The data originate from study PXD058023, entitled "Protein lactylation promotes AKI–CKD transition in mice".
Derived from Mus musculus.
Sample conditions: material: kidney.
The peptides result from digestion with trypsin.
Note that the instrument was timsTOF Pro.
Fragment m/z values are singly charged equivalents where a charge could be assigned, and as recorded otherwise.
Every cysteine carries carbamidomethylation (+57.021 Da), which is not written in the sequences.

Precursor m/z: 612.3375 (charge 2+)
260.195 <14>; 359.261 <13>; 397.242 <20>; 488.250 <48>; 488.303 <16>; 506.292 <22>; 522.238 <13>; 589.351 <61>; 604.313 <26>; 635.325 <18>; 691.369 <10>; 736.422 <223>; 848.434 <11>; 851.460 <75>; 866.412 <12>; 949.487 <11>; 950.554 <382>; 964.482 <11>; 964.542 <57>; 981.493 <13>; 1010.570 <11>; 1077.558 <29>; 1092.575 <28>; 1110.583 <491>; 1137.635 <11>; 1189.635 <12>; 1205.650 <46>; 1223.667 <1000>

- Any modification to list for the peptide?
  Yes, the following: hydroxyisobutyrylation on K3.

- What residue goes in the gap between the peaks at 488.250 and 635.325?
  The spacing of 147.075 matches phenylalanine (F), whose residue mass is 147.068.

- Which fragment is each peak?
  260.195 -> y2+, 359.261 -> y3+, 488.250 -> b3+, 488.303 -> y4+, 522.238 -> CK(hib)F internal, 589.351 -> y5+, 635.325 -> b4+, 736.422 -> y6+, 950.554 -> y7+, 964.482 -> b7+, 1077.558 -> b8+, 1092.575 -> y8-H2O+, 1110.583 -> y8+, 1223.667 -> prec+

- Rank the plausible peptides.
  ICK(hib)FTEVLK [0.90]

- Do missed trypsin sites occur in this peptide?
  No site was missed.

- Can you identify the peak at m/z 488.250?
  The peak at m/z 488.250 is the ion b3+, which here means the first 3 residues (ICK), charge 1+.

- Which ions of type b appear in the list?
  b3, b4, b7 and b8.